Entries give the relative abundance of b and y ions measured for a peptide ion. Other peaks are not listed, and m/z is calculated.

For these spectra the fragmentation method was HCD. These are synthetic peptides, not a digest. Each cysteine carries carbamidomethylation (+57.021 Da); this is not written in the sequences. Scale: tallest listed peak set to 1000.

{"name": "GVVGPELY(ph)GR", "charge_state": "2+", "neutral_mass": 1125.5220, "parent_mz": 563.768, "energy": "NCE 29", "ms2": {"157.097": [220, "b2"],"175.119": [20, "y1"],"232.140": [40, "y2"],"256.166": [120, "b3"],"313.187": [90, "b4"],"407.678": [900, "y6 2+"],"436.189": [500, "y7 2+"],"475.170": [150, "y3"],"485.723": [420, "y8 2+"],"588.254": [220, "y4"],"717.297": [100, "y5"],"814.349": [580, "y6"],"871.371": [1000, "y7"],"970.439": [170, "y8"]}}

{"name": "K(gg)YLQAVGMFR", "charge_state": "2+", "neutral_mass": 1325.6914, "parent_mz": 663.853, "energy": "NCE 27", "ms2": {"175.119": [80, "y1"],"322.187": [80, "y2"],"406.208": [270, "b2"],"453.228": [40, "y3"],"510.249": [400, "y4"],"519.293": [330, "b3"],"609.318": [250, "y5"],"647.351": [140, "b4"],"680.355": [380, "y6"],"718.388": [80, "b5"],"808.413": [610, "y7"],"817.457": [170, "b6"],"921.497": [1000, "y8"],"1084.561": [230, "y9"],"1152.587": [30, "b9"]}}

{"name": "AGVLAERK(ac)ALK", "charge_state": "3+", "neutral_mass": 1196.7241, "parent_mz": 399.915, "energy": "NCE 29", "ms2": {"129.066": [130, "b2"],"147.113": [310, "y1"],"228.134": [100, "b3"],"260.197": [130, "y2"],"329.224": [10, "y5 2+"],"331.234": [40, "y3"],"341.218": [20, "b4"],"393.745": [60, "y6 2+"],"429.264": [500, "y7 2+"],"434.256": [20, "b8 2+"],"485.806": [1000, "y8 2+"],"535.340": [260, "y9 2+"],"563.851": [750, "y10 2+"],"657.441": [50, "y5"],"786.483": [110, "y6"],"857.520": [260, "y7"],"867.505": [90, "b8"],"970.604": [110, "y8"]}}

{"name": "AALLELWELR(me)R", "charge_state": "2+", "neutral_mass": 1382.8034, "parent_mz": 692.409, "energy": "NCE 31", "ms2": {"143.081": [50, "b2"],"175.119": [1000, "y1"],"256.166": [910, "b3"],"369.250": [300, "b4"],"443.767": [600, "y6 2+"],"458.320": [290, "y3"],"498.292": [400, "b5"],"564.830": [120, "y8 2+"],"611.376": [210, "b6"],"621.372": [350, "y9 2+"],"656.890": [100, "y10 2+"],"773.442": [110, "y5"],"886.526": [160, "y6"],"926.498": [70, "b8"],"1128.652": [80, "y8"],"1209.699": [450, "b10"]}}

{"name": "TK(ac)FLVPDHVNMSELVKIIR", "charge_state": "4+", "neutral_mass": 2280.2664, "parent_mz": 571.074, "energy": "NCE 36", "ms2": {"175.119": [240, "y1"],"272.160": [560, "b2"],"288.203": [70, "y2"],"401.287": [330, "y3"],"419.229": [310, "b3"],"480.278": [270, "y12 3+"],"529.382": [530, "y4"],"550.971": [680, "y14 3+"],"583.994": [60, "y15 3+"],"601.850": [190, "y10 2+"],"628.450": [370, "y5"],"651.384": [220, "y11 2+"],"719.914": [400, "y12 2+"],"741.535": [250, "y6"],"777.427": [90, "y13 2+"],"825.953": [1000, "y14 2+"],"875.488": [250, "y15 2+"],"957.609": [400, "y8"],"1088.650": [100, "y9"],"1202.693": [550, "y10"],"1301.761": [210, "y11"]}}

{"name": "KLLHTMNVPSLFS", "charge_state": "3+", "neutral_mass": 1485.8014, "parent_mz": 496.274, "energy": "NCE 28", "ms2": {"106.050": [679, "y1"],"242.186": [25, "b2"],"253.118": [753, "y2"],"297.192": [25, "b5 2+"],"355.270": [37, "b3"],"362.712": [12, "b6 2+"],"419.734": [111, "b7 2+"],"469.268": [580, "b8 2+"],"492.329": [62, "b4"],"517.794": [235, "b9 2+"],"550.287": [37, "y5"],"561.310": [1000, "b10 2+"],"593.377": [25, "b5"],"617.852": [839, "b11 2+"],"691.387": [136, "b12 2+"],"724.417": [25, "b6"],"838.460": [74, "b7"],"937.529": [444, "b8"],"1121.614": [123, "b10"],"1234.698": [49, "b11"]}}

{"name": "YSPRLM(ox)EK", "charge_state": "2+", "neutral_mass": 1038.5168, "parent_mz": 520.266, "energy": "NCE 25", "ms2": {"147.113": [230, "y1"],"251.103": [530, "b2"],"276.155": [130, "y2"],"395.218": [1000, "y6 2+"],"438.734": [380, "y7 2+"],"447.213": [40, "b7 2+"],"504.257": [80, "b4"],"536.275": [40, "y4"],"764.376": [180, "b6"],"789.429": [780, "y6"],"876.461": [120, "y7"],"893.419": [340, "b7"]}}

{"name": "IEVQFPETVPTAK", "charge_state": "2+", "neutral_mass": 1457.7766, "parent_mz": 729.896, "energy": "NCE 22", "ms2": {"147.113": [10, "y1"],"218.150": [10, "y2"],"243.134": [370, "b2"],"342.202": [160, "b3"],"416.250": [340, "y4"],"421.735": [20, "y8 2+"],"470.261": [190, "b4"],"495.269": [40, "y9 2+"],"515.319": [30, "y5"],"559.298": [60, "y10 2+"],"608.832": [270, "y11 2+"],"616.366": [20, "y6"],"617.329": [370, "b5"],"673.354": [20, "y12 2+"],"745.409": [20, "y7"],"842.462": [1000, "y8"],"944.472": [10, "b8"],"989.530": [410, "y9"],"1043.541": [80, "b9"],"1117.589": [170, "y10"],"1216.657": [110, "y11"]}}

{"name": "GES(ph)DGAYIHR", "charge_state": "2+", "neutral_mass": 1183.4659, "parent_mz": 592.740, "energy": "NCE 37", "ms2": {"175.119": [750, "y1"],"187.071": [210, "b2"],"312.178": [810, "y2"],"330.185": [50, "y5 2+"],"354.070": [10, "b3"],"358.696": [110, "y6 2+"],"416.209": [10, "y7 2+"],"425.262": [700, "y3"],"588.325": [1000, "y4"],"659.362": [450, "y5"],"716.384": [980, "y6"],"831.411": [400, "y7"],"998.409": [10, "y8"]}}